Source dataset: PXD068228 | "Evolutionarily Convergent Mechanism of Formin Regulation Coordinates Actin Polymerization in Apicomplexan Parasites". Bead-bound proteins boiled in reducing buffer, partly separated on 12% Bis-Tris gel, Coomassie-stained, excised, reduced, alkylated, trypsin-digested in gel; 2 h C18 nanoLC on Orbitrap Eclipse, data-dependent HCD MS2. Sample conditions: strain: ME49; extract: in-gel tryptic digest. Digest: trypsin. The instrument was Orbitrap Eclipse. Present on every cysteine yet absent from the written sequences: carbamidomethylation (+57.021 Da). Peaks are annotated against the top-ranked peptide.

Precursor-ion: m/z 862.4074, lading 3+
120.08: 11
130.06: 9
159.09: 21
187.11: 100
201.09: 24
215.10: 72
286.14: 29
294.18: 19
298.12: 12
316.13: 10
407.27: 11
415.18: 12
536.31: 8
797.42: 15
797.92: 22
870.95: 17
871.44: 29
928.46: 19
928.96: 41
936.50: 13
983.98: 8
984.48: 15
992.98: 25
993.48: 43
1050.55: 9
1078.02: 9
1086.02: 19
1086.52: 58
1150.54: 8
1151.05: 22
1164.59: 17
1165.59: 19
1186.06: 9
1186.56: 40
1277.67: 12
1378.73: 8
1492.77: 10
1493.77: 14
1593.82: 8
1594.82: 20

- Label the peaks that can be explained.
  120.08: F immonium | 159.09: W immonium | 187.11: a2 | 201.09: internal-AE | 215.10: b2 | 286.14: b3 | 294.18: y2 | 298.12: internal-EW-H2O | 316.13: internal-EW | 407.27: y3 | 415.18: b4 | 536.31: y4 | 797.42: y13++ | 797.92: y13++ isotope | 870.95: y14++ | 871.44: y14++ isotope | 928.46: y15++ | 928.96: y15++ isotope | 983.98: y16-H2O++ | 984.48: y16-NH3++ | 992.98: y16++ | 993.48: y16++ isotope | 1050.55: y8 | 1086.02: y17++ | 1150.54: y18++ | 1164.59: y9 | 1165.59: y9 isotope | 1186.06: y19++ | 1277.67: y10 | 1378.73: y11 | 1492.77: y12 | 1493.77: y12 isotope | 1593.82: y13

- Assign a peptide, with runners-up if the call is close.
  DVAEWEDFTNTLNEEQKELFK - 0.99

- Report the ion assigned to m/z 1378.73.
  Identity of m/z 1378.73: y11 - the last 11 residues (TLNEEQKELFK), charge 1+.

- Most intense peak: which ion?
  Identity of m/z 187.11: a2 - the first 2 residues (DV), charge 1+, minus CO.

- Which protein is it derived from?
  DnaJ domain-containing protein (TGME49_267430, S8EVU5), residues 360 to 380.

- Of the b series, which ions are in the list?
  b2, b3 and b4.